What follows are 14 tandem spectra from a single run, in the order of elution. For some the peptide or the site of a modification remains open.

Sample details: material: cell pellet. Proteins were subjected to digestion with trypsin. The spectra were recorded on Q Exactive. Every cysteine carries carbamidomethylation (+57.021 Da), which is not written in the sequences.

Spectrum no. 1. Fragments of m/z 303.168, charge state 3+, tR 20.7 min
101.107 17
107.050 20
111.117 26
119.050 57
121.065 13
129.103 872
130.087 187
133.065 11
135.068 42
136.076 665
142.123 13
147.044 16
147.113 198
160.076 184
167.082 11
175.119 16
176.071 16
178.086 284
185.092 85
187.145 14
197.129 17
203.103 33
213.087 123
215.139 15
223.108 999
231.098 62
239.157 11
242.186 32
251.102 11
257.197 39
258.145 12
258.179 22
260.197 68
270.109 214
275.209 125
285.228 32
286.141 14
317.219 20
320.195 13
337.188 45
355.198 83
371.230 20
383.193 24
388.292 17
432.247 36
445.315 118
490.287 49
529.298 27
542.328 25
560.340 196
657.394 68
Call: unknown
Precursor neutral mass: 906.482 Da

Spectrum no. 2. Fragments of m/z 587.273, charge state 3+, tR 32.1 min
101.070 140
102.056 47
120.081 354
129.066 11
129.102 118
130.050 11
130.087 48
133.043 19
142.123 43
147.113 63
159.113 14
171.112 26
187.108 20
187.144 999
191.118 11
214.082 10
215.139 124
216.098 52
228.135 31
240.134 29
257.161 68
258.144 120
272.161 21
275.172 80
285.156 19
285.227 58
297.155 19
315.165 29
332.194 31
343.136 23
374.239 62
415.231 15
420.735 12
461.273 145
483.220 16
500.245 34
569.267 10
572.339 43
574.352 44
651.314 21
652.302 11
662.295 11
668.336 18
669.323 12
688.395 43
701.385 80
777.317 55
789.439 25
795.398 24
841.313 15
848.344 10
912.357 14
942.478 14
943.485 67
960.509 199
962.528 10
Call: KLGSSVEFADSCM(+15.99)GQK
Posterior probability: 0.90
Mods: oxidation on M13
Cleavages seen: 7 of 15
Precursor neutral mass: 1758.797 Da
Order not shown by the fragments: K1-V6, D10-M13
Fragment matches:
- 147.113: y1
- 275.172: y2
- 332.194: y3
- 841.313: y7
- 912.357: y8
- 572.339: b6
- 701.385: b7
- 129.102: y1-H2O
- 130.087: y1-NH3
- 257.161: y2-H2O
- 258.144: y2-NH3
- 315.165: y3-NH3
- 415.231: y4-CH4SO
- 662.295: y6-CH4SO
- 777.317: y7-CH4SO
- 228.135: b5-H2O²⁺
- 101.070: Imm-Q
- 102.056: Imm-E
- 120.081: Imm-F
- 133.043: Imm-C(cam)
Probable co-eluting peptide: TLGNTNLSVQK (2+), giving b2 215.139, b3 272.161, y3 374.239, y4 461.273, y6 688.395, y9 960.509

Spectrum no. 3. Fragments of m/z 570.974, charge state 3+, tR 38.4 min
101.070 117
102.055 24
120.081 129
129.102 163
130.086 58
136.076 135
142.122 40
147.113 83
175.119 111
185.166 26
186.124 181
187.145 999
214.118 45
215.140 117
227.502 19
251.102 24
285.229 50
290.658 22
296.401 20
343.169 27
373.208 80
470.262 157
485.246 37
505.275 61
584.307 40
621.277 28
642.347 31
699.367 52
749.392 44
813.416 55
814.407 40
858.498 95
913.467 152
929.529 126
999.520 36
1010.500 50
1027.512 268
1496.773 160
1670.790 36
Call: TIVDTNIRVDNPPEK
Posterior probability: 0.90
Mods: none
Cleavages seen: 5 of 14
Precursor neutral mass: 1709.900 Da
Order not shown by the fragments: T1-I2, V3-D10, P13-E14
Fragment matches:
- 147.113: y1
- 373.208: y3
- 470.262: y4
- 584.307: y5
- 1496.773: y13
- 215.140: b2
- 129.102: y1-H2O
- 130.086: y1-NH3
- 187.145: a2
- 485.246: internal RVDN
- 102.055: Imm-E

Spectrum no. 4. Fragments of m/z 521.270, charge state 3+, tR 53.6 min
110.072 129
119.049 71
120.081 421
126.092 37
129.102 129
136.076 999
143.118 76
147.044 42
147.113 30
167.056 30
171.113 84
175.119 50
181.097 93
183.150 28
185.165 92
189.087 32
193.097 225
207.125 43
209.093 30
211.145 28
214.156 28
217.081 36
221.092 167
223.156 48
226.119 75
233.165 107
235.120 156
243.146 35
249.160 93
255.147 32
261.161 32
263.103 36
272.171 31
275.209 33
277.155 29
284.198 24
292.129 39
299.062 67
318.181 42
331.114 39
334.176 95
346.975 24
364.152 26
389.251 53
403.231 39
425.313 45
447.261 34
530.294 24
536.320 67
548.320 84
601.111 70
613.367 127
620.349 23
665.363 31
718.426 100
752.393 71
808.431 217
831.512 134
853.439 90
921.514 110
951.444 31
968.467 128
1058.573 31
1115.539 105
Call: IGYLFDTSEFNKK
Posterior probability: 0.99
Mods: none
Cleavages seen: 11 of 12
Precursor neutral mass: 1560.788 Da
Order not shown by the fragments: I1-G2
Fragment matches:
- 147.113: y1
- 275.209: y2
- 389.251: y3
- 536.320: y4
- 665.363: y5
- 752.393: y6
- 853.439: y7
- 968.467: y8
- 1115.539: y9
- 171.113: b2
- 334.176: b3
- 447.261: b4
- 129.102: y1-H2O
- 951.444: y8-NH3
- 143.118: a2
- 189.087: internal TS
- 193.097: internal GY-CO
- 217.081: internal DT
- 221.092: internal GY
- 233.165: internal LF-CO
- 243.146: internal NK
- 249.160: internal YL-CO
- 261.161: internal LF
- 263.103: internal FD
- 277.155: internal YL
- 364.152: internal FDT
- 120.081: Imm-F
- 136.076: Imm-Y
Probable co-eluting peptide: YQIPHISTGQIFR (3+), giving y1 175.119, b2 292.129, y5 620.349, y7 808.431, y8 921.514, y9 1058.573

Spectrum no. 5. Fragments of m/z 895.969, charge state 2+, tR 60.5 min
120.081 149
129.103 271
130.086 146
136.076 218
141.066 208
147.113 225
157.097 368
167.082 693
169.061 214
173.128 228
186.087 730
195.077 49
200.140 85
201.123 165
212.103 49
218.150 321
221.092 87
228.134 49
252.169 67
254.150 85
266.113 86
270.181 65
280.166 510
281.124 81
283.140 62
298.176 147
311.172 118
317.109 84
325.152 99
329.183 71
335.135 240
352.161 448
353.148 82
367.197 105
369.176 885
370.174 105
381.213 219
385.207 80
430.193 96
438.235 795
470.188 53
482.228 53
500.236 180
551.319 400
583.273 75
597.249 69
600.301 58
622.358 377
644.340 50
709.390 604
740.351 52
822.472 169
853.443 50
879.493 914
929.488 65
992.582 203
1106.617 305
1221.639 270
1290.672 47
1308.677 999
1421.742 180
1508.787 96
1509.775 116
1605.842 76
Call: ANPSISDNLGLSALGYAK
Posterior probability: 0.99
Mods: none
Cleavages seen: 16 of 17
Precursor neutral mass: 1789.923 Da
Order not shown by the fragments: A1-N2
Fragment matches:
- 147.113: y1
- 218.150: y2
- 381.213: y3
- 438.235: y4
- 551.319: y5
- 622.358: y6
- 709.390: y7
- 822.472: y8
- 879.493: y9
- 992.582: y10
- 1106.617: y11
- 1221.639: y12
- 1308.677: y13
- 1421.742: y14
- 1508.787: y15
- 1605.842: y16
- 186.087: b2
- 283.140: b3
- 370.174: b4
- 129.103: y1-H2O
- 130.086: y1-NH3
- 200.140: y2-H2O
- 201.123: y2-NH3
- 1290.672: y13-H2O
- 169.061: b2-NH3
- 266.113: b3-NH3
- 352.161: b4-H2O
- 353.148: b4-NH3
- 212.103: internal NP
- 221.092: internal GY
- 228.134: internal NL
- 280.166: internal PSI-H2O
- 298.176: internal PSI
- 317.109: internal SDN
- 329.183: internal GLSA
- 385.207: internal PSIS
- 430.193: internal ISDN
- 500.236: internal PSISD
- 136.076: Imm-Y

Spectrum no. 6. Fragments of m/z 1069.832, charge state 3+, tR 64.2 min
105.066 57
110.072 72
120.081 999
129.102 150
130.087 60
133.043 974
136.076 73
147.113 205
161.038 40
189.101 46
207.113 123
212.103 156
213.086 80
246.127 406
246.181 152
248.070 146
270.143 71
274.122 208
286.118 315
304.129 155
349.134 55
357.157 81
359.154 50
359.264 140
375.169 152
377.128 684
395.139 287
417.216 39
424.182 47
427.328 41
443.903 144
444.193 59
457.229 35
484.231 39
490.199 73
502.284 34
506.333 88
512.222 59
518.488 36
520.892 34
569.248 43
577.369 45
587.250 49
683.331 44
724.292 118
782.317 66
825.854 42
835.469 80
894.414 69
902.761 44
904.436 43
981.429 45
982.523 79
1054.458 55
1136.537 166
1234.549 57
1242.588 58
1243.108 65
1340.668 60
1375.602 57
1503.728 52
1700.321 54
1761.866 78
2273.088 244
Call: FSCLTDPDPNYHGLSYTEQFGNSAFIVK
Posterior probability: 0.90
Mods: only the fixed ones
Cleavages seen: 12 of 27
Precursor neutral mass: 3206.474 Da
Order not shown by the fragments: F1-C3, L4-D6, P7-D8, P9-S15, T17-Q19, G21-S23
Fragment matches:
- 147.113: y1
- 246.181: y2
- 359.264: y3
- 506.333: y4
- 577.369: y5
- 835.469: y8
- 982.523: y9
- 1340.668: y12
- 1503.728: y13
- 1136.537: y20²⁺
- 1242.588: y22²⁺
- 395.139: b3
- 724.292: b6
- 129.102: y1-H2O
- 130.087: y1-NH3
- 377.128: b3-H2O
- 207.113: a2
- 212.103: internal PN
- 213.086: internal DP
- 246.127: internal CL-CO
- 248.070: internal SC
- 274.122: internal CL
- 357.157: internal CLT-H2O
- 359.154: internal TEQ
- 375.169: internal CLT
- 424.182: internal PDPN
- 512.222: internal PNYH
- 569.248: internal PNYHG
- 110.072: Imm-H
- 120.081: Imm-F
- 133.043: Imm-C(cam)
- 136.076: Imm-Y

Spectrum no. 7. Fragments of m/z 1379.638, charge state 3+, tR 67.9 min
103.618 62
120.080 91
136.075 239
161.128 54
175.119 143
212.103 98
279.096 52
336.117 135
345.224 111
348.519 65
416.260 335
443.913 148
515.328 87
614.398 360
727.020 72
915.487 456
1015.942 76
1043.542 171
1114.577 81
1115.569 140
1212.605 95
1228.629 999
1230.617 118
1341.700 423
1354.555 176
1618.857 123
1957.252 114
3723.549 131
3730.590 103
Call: GDTSGTGVCFTRDPNTGENAFYGDYLINAQGEDVVAGIR
Posterior probability: 0.90
Mods: only the fixed ones
Cleavages seen: 11 of 38
Precursor neutral mass: 4135.892 Da
Order not shown by the fragments: G1-D13, P14-L26, G31-D33, G37-I38
Fragment matches:
- 175.119: y1
- 345.224: y3
- 416.260: y4
- 515.328: y5
- 614.398: y6
- 915.487: y9
- 1043.542: y10
- 1114.577: y11
- 1228.629: y12
- 1341.700: y13
- 1354.555: b13
- 212.103: internal PN
- 279.096: internal DY
- 336.117: internal YGD
- 120.080: Imm-F
- 136.075: Imm-Y

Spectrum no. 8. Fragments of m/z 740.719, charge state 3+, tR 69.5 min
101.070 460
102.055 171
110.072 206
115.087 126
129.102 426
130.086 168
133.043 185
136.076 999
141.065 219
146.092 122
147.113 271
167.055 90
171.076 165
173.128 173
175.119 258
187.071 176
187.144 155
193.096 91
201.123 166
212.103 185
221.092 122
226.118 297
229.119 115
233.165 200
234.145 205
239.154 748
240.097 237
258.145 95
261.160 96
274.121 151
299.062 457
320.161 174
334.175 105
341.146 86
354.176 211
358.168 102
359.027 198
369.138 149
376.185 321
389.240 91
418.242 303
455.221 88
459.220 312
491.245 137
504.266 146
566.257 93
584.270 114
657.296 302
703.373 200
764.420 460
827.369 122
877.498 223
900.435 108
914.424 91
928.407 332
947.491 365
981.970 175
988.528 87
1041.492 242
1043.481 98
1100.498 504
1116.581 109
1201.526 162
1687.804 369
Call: TSTPQQTEITQQIFLDLEK
Posterior probability: 0.90
Mods: none
Cleavages seen: 5 of 18
Precursor neutral mass: 2219.135 Da
Order not shown by the fragments: T1-Q12, F14-L15, L17-E18
Fragment matches:
- 147.113: y1
- 389.240: y3
- 504.266: y4
- 764.420: y6
- 877.498: y7
- 129.102: y1-H2O
- 130.086: y1-NH3
- 258.145: y2-H2O
- 988.528: y8-NH3
- 1116.581: y9-NH3
- 171.076: b2-H2O
- 101.070: Imm-Q
- 102.055: Imm-E
Probable co-eluting peptide: ADVSLDRNGDGIIGYVLCIGDVGHNDSK (4+), giving b2 187.071, y2 234.145, y6 657.296, y9 928.407, y10 1041.492, b11 1100.498, y11 1201.526

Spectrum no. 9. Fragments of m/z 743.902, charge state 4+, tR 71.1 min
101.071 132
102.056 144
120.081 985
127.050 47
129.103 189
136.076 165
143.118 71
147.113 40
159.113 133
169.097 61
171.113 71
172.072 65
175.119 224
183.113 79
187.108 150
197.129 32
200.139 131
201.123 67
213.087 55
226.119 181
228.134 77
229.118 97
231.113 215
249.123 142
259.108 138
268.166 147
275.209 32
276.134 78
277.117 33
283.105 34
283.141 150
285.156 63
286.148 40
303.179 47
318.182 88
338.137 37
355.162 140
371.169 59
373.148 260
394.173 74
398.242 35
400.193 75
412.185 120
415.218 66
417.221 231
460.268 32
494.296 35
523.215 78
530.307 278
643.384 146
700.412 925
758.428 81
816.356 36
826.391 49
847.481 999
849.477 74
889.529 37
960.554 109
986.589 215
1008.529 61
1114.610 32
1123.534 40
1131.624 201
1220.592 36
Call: EFNLLGLNLKEDGSVELDPTTLEGLKK
Posterior probability: 0.60
Alternative assignments: another sequence or form - 0.40
Precursor neutral mass: 2971.579 Da
Fragment matches:
- 147.113: y1
- 275.209: y2
- 889.529: y8
- 986.589: y9
- 277.117: b2
- 129.103: y1-H2O
- 259.108: b2-H2O
- 373.148: b3-H2O
- 102.056: a1
- 249.123: a2
- 285.156: internal GLN
- 398.242: internal NLLG
- 120.081: Imm-F
Probable co-eluting peptide: VSVEGPQEFQGNIFGLINQR (3+), giving y1 175.119, b2 187.108, y2 303.179, b4 415.218, y3 417.221, y4 530.307, y5 643.384, y6 700.412, b8 826.391, y7 847.481, y10 1131.624

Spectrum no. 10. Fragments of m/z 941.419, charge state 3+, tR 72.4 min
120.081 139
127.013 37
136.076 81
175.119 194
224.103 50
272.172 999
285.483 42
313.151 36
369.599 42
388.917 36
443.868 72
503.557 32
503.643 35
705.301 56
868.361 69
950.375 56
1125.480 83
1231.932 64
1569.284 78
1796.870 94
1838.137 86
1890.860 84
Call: ASTAASGAVQAIMFM(+15.99)EDGSIYGTCDPR
Posterior probability: 0.30
Alternative assignments: ASTAASGAVQAIM(+15.99)FMEDGSIYGTCDPR - 0.30; another sequence or form - 0.40
Positional isomers that this scan does not fully resolve.
Precursor neutral mass: 2821.235 Da
Fragment matches, taking the likeliest candidate:
- 175.119: y1
- 272.172: y2
- 705.301: y6
- 868.361: y7
- 1125.480: y10
- 313.151: b4-H2O
- 120.081: Imm-F
- 136.076: Imm-Y

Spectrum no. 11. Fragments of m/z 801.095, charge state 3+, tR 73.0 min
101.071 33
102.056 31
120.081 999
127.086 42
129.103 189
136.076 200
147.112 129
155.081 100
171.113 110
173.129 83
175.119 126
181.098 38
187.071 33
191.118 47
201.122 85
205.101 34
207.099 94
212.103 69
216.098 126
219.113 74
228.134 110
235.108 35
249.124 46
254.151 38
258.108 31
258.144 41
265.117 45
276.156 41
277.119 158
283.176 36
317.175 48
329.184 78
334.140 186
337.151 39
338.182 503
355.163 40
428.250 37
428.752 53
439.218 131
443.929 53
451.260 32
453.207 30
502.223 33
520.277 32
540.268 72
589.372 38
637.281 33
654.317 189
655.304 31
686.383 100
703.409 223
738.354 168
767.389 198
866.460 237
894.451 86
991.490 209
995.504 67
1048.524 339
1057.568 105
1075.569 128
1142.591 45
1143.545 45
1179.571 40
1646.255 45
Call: KFSIINPTSSLAFEVLNTYEK
Posterior probability: 0.99
Mods: none
Cleavages seen: 13 of 20
Precursor neutral mass: 2400.263 Da
Order not shown by the fragments: K1-I5, P7-T8, L11-A12
Fragment matches:
- 147.112: y1
- 276.156: y2
- 439.218: y3
- 540.268: y4
- 654.317: y5
- 767.389: y6
- 866.460: y7
- 995.504: y8
- 1142.591: y9
- 589.372: b5
- 703.409: b6
- 451.260: b8²⁺
- 1075.569: b10
- 129.103: y1-H2O
- 258.144: y2-H2O
- 637.281: y5-NH3
- 686.383: b6-NH3
- 1057.568: b10-H2O
- 173.129: internal SI-CO
- 191.118: internal AF-CO
- 201.122: internal SI
- 212.103: internal NP
- 216.098: internal NT
- 219.113: internal AF
- 228.134: internal IN
- 235.108: internal FS
- 249.124: internal FE-CO
- 265.117: internal TY
- 277.119: internal FE
- 329.184: internal LNT
- 428.250: internal SIIN
- 102.056: Imm-E
- 120.081: Imm-F
- 136.076: Imm-Y
Probable co-eluting peptide: ADFVQSVSISSTMGPGVWVDYR (3+), giving y1 175.119, b2 187.071, b3 334.140, y2 338.182, y3 453.207, y5 738.354, y7 894.451, y9 1048.524

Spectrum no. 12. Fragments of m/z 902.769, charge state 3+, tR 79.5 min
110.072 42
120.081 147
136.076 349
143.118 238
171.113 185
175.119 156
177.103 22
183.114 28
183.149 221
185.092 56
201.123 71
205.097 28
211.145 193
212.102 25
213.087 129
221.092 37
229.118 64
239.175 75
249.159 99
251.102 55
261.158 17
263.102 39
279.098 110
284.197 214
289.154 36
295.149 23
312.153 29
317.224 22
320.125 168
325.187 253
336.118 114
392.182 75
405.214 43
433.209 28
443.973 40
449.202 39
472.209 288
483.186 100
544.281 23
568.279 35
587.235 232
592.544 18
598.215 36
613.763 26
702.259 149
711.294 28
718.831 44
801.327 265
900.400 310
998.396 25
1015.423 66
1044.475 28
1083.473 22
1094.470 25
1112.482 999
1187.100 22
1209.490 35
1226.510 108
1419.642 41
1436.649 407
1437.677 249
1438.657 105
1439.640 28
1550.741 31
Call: GLLYDYGFDILPLNPDVVDDCHR
Posterior probability: 0.99
Mods: only the fixed ones
Cleavages seen: 13 of 22
Precursor neutral mass: 2705.285 Da
Order not shown by the fragments: G1-L2, Y4-D9, P12-L13, C21-H22
Fragment matches:
- 175.119: y1
- 472.209: y3
- 587.235: y4
- 702.259: y5
- 801.327: y6
- 900.400: y7
- 1015.423: y8
- 1112.482: y9
- 1226.510: y10
- 613.763: y10²⁺
- 1436.649: y12
- 718.831: y12²⁺
- 171.113: b2
- 284.197: b3
- 1044.475: b9
- 295.149: y2-NH3
- 998.396: y8-NH3
- 1094.470: y9-H2O
- 1209.490: y10-NH3
- 1419.642: y12-NH3
- 544.281: b5-H2O
- 143.118: a2
- 177.103: internal GF-CO
- 183.149: internal LP-CO
- 185.092: internal PD-CO
- 201.123: internal DI-CO
- 205.097: internal GF
- 211.145: internal LP
- 212.102: internal NP
- 213.087: internal PD
- 221.092: internal YG
- 229.118: internal DI
- 251.102: internal YD-CO
- 263.102: internal FD
- 279.098: internal YD
- 312.153: internal PDV
- 320.125: internal GFD
- 325.187: internal PLN
- 336.118: internal DYG
- 392.182: internal LYD
- 433.209: internal GFDI
- 483.186: internal DYGF
- 110.072: Imm-H
- 120.081: Imm-F
- 136.076: Imm-Y

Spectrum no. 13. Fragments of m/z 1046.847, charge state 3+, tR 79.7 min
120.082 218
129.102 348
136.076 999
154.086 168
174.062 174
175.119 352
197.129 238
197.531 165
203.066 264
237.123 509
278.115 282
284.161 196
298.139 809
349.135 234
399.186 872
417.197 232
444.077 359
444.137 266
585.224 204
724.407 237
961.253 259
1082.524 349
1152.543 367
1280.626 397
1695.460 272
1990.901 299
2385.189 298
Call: DSITYYNLATVLLEM(+15.99)DKAEEAITYAER
Posterior probability: 0.60
Alternative assignments: another sequence or form - 0.40
Precursor neutral mass: 3137.519 Da
Fragment matches:
- 175.119: y1
- 1152.543: y10
- 203.066: b2
- 417.197: b4
- 298.139: b3-H2O
- 399.186: b4-H2O
- 278.115: internal YN
- 136.076: Imm-Y

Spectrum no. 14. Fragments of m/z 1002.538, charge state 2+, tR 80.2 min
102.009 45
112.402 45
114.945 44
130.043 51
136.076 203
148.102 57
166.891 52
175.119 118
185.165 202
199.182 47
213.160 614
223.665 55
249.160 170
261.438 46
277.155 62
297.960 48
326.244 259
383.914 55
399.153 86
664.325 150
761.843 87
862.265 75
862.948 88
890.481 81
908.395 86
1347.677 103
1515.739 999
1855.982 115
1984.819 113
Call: VLIYPADDNLLIWTAMR
Posterior probability: 0.90
Mods: none
Cleavages seen: 7 of 16
Precursor neutral mass: 2003.061 Da
Order not shown by the fragments: V1-L2, P5-A6, D7-L10, W13-M16
Fragment matches:
- 175.119: y1
- 664.325: y5
- 890.481: y7
- 1347.677: y11
- 1515.739: y13
- 213.160: b2
- 326.244: b3
- 185.165: a2
- 249.160: internal IY-CO
- 277.155: internal IY
- 399.153: internal PADD
- 136.076: Imm-Y